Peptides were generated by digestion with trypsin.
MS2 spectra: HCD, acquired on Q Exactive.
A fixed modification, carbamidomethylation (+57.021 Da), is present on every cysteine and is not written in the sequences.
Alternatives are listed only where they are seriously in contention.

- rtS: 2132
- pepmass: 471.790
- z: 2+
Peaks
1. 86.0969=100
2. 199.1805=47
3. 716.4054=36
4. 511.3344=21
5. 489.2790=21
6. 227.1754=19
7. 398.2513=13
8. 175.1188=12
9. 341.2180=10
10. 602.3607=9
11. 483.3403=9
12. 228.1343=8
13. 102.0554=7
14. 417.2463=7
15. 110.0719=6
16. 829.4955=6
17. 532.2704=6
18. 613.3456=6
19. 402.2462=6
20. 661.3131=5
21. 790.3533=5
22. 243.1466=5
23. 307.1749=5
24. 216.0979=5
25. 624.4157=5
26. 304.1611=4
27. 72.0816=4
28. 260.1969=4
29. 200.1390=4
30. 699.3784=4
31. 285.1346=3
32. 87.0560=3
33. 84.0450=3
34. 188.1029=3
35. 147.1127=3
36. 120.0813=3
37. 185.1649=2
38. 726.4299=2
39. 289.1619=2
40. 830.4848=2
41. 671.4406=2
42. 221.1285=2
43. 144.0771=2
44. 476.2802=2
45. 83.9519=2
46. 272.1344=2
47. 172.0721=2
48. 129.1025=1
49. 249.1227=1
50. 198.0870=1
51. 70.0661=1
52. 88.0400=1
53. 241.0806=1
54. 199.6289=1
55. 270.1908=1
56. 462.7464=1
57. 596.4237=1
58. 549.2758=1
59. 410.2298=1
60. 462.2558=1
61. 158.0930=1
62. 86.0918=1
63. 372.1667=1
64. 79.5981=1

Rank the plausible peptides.
ILNLSINR (prob. 0.99)

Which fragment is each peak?
175.1188,y(1)
289.1619,y(2)
402.2462,y(3)
489.2790,y(4)
602.3607,y(5)
716.4054,y(6)
829.4955,y(7)
227.1754,b(2)
341.2180,b(3)
158.0930,y(1)-NH3
272.1344,y(2)-NH3
699.3784,y(6)-NH3
199.1805,a(2)
200.1390,int LN-CO
228.1343,int LN
86.0969,immonium L/I
87.0560,immonium N
Another precursor seems to contribute: RIQLLEEDLER, charge 3, m/z 471.93; its peaks: b(2) 270.1908, y(2) 304.1611, b(3) 398.2513, y(3) 417.2463, b(4) 511.3344, y(4) 532.2704, b(5) 624.4157, y(5) 661.3131, y(6) 790.3533